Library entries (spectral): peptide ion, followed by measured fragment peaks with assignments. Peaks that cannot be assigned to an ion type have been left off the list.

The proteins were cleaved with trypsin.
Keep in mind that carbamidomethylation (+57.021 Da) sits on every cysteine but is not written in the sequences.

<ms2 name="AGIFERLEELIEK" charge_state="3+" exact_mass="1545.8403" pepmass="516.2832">
<mz>129.067 129.102 147.114 214.153 242.150 258.144 276.154 389.237 433.216 502.326 657.327 674.362 760.408 770.411 855.483 1140.617 1158.630 1158.634 1305.696 1418.782 1475.804 1546.841</mz>
<RelativeIntensity>39 44 35 51 71 120 108 54 25 34 28 22 21 26 23 21 31 188 1000 160 466 99</RelativeIntensity>
<ann>"b2+" "y1-H2O+" "y1+" "a3+" "b3+" "y2-H2O+" "y2+" "y3+" "int. FER" "y4+" "b6-NH3+" "b6+" "y6+" "b7-NH3+" "y7-H2O+" "b10-H2O+" "b10+" "y9+" "y10+" "y11+" "y12+" "precursor+"</ann>
</ms2>
Est. probability: 99%

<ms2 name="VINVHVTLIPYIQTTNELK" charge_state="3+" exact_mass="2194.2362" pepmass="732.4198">
<mz>185.164 233.129 244.094 261.123 327.206 374.205 563.331 662.399 705.378 745.438 763.446 816.419 833.431 858.521 876.534 946.521 989.622 1109.592 1206.630</mz>
<RelativeIntensity>97 1000 89 979 97 198 183 540 633 232 604 374 483 622 728 643 620 172 731</RelativeIntensity>
<ann>"a2+" "int. PY-CO" "int. NE" "int. PY" "b3+" "int. IPY" "b5+" "b6+" "y6+" "b7-H2O+" "b7+" "y7-NH3+" "y7+" "b8-H2O+" "b8+" "y8+" "b9+" "y9+" "y10+"</ann>
</ms2>
Est. probability: 99%